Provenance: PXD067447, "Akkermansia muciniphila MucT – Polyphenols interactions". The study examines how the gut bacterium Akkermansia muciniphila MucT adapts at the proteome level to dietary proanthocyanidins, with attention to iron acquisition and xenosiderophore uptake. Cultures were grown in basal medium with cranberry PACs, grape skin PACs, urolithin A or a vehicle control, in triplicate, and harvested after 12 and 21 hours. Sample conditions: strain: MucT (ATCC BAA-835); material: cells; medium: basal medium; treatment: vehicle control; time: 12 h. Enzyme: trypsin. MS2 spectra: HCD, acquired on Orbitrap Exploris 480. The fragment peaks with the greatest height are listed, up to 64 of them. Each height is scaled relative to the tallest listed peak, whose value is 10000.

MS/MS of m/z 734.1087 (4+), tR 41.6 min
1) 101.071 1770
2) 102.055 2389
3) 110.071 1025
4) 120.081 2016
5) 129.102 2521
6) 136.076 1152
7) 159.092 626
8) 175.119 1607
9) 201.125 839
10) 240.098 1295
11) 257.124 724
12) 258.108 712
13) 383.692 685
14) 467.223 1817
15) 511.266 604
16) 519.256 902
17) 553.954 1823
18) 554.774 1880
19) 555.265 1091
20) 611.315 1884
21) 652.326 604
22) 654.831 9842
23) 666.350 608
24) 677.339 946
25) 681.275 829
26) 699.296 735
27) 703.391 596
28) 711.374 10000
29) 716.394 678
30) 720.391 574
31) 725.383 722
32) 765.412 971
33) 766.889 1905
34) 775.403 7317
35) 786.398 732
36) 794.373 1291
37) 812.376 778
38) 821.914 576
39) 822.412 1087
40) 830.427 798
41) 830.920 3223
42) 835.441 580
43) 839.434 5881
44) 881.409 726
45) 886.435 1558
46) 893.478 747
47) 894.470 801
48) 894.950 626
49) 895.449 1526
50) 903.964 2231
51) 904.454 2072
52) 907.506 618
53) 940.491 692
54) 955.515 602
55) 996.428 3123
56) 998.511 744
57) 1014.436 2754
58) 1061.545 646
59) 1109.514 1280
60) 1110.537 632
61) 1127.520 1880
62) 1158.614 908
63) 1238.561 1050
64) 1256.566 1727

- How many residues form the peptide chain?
  25 residues.

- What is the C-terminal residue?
  R = arginine.

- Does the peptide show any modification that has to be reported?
  No, none.

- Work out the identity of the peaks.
  m/z 175.12: y1
m/z 467.22: y3
m/z 519.26: y8(2+)
m/z 554.77: y9(2+)
m/z 611.32: y10(2+)
m/z 654.83: y11(2+)
m/z 711.37: y12(2+)
m/z 775.40: y13(2+)
m/z 839.43: y14(2+)
m/z 699.30: b6
m/z 812.38: b7
m/z 1014.44: b9
m/z 1127.52: b10
m/z 1256.57: b11
m/z 766.89: y13-17(2+)
m/z 830.43: y14-18(2+)
m/z 830.92: y14-17(2+)
m/z 894.95: y15-18(2+)
m/z 895.45: y15-17(2+)
m/z 794.37: b7-18
m/z 881.41: b8-18
m/z 996.43: b9-18
m/z 1109.51: b10-18
m/z 555.27: b10-18(2+)
m/z 1238.56: b11-18
m/z 102.06: a1
m/z 201.13: int(IS)
m/z 240.10: int(EQ-18)
m/z 257.12: int(QQ)
m/z 258.11: int(EQ)
m/z 101.07: imm. Q
m/z 110.07: imm. H
m/z 136.08: imm. Y

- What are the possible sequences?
  ETETHTISDLEQQLSLAVAREDYER
Confidence: confident

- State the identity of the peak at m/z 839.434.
  The annotation at m/z 839.434 is y14(2+), which stands for the last 14 residues (QQLSLAVAREDYER), charge 2+.

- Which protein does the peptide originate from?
  UvrB/UvrC protein (Amuc_0057, B2ULB4), residues 138 to 162.

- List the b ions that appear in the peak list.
  b6, b7, b9, b10 and b11.

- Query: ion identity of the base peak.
  mz=711.374; ion=y12(2+); description=the last 12 residues (LSLAVAREDYER), charge 2+